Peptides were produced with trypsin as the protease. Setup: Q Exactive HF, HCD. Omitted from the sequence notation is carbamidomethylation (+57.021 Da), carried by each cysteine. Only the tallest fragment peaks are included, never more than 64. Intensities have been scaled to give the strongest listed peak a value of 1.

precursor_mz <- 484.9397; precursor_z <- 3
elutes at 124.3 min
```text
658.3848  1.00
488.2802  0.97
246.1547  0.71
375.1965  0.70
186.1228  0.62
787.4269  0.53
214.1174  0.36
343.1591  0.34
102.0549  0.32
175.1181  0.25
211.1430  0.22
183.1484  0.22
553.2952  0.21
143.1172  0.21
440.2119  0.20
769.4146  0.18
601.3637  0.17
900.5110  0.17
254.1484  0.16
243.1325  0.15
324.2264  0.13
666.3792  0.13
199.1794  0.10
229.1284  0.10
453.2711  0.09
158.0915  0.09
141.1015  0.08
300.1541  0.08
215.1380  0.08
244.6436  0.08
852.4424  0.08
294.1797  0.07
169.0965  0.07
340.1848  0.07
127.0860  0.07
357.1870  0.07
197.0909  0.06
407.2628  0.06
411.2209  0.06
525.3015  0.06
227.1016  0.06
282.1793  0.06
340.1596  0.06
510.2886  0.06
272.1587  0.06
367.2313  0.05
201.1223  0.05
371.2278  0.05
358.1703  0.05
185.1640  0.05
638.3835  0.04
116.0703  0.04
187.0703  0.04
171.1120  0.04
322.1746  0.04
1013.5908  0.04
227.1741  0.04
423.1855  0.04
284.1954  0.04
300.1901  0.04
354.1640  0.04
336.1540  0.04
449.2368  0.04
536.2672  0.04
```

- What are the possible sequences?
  {"NVEPLLEGLLEAR": 0.99}

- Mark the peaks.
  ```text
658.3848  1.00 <y6>
488.2802  0.97 <y4>
246.1547  0.71 <y2>
375.1965  0.70 <y3>
186.1228  0.62 <a2>
787.4269  0.53 <y7>
214.1174  0.36 <b2>
343.1591  0.34 <b3>
102.0549  0.32 <imm E>
175.1181  0.25 <y1>
211.1430  0.22 <PL internal>
183.1484  0.22 <PL-28 internal>
553.2952  0.21 <b5>
143.1172  0.21 <GL-28 internal>
440.2119  0.20 <b4>
769.4146  0.18 <y7-18>
601.3637  0.17 <y5>
900.5110  0.17 <y8>
254.1484  0.16 <?>
243.1325  0.15 <LE internal>
324.2264  0.13 <PLL internal>
666.3792  0.13 <b6>
199.1794  0.10 <LL-28 internal>
229.1284  0.10 <y2-17>
453.2711  0.09 <EPLL internal>
158.0915  0.09 <y1-17>
141.1015  0.08 <?>
300.1541  0.08 <LEG internal>
215.1380  0.08 <LE-28 internal>
244.6436  0.08 <y4^2+>
852.4424  0.08 <b8>
294.1797  0.07 <?>
169.0965  0.07 <?>
340.1848  0.07 <EPL internal>
127.0860  0.07 <?>
357.1870  0.07 <y3-18>
197.0909  0.06 <b2-17>
407.2628  0.06 <?>
411.2209  0.06 <?>
525.3015  0.06 <a5>
227.1016  0.06 <EP internal>
282.1793  0.06 <?>
340.1596  0.06 <?>
510.2886  0.06 <PLLEG internal>
272.1587  0.06 <?>
367.2313  0.05 <?>
201.1223  0.05 <?>
371.2278  0.05 <?>
358.1703  0.05 <y3-17>
185.1640  0.05 <?>
638.3835  0.04 <a6>
116.0703  0.04 <?>
187.0703  0.04 <EG internal>
171.1120  0.04 <GL internal>
322.1746  0.04 <EPL-18 internal>
1013.5908  0.04 <y9>
227.1741  0.04 <LL internal>
423.1855  0.04 <b4-17>
284.1954  0.04 <GLL internal>
300.1901  0.04 <?>
354.1640  0.04 <?>
336.1540  0.04 <?>
449.2368  0.04 <?>
536.2672  0.04 <b5-17>
```

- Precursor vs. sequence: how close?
  Taking 484.9401 as the calculated m/z, the error equals -0.8 ppm.

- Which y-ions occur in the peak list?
  y1, y2, y3, y4, y5, y6, y7, y8 and y9.

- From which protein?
  Alpha-glucan water dikinase 1, chloroplastic (GWD1, Q9SAC6, Arabidopsis thaliana), residues 762 to 774 (other genes whose proteins hold it: 3).